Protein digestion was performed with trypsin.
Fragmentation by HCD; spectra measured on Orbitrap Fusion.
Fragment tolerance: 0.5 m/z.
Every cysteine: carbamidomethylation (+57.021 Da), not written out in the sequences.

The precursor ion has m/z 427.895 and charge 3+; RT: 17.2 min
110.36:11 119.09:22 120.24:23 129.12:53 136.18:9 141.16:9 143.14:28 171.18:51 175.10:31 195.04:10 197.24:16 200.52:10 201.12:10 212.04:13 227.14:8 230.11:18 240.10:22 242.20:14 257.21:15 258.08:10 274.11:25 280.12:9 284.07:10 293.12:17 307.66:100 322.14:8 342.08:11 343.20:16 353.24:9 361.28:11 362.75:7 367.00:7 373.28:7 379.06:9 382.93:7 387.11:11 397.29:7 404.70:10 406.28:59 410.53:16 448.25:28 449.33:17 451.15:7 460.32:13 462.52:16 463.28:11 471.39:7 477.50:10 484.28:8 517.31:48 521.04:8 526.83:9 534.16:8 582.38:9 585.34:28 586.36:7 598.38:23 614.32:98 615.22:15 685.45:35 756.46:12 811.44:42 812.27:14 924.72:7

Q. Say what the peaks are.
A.
- 175.10: y1
- 361.28: y2
- 448.25: y3
- 585.34: y4
- 293.12: y4²⁺
- 811.44: y6
- 406.28: y6²⁺
- 526.83: y8²⁺
- 230.11: b2
- 471.39: b4
- 343.20: y2-H2O
- 397.29: y6-H2O²⁺
- 586.36: y4 isotope
- 812.27: y6 isotope

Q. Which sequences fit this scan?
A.
1. TQKLPEHSWR (99%)

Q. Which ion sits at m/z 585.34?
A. mz=585.34; ion=y4; description=the last 4 residues (HSWR), charge 1+

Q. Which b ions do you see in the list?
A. b2 and b4.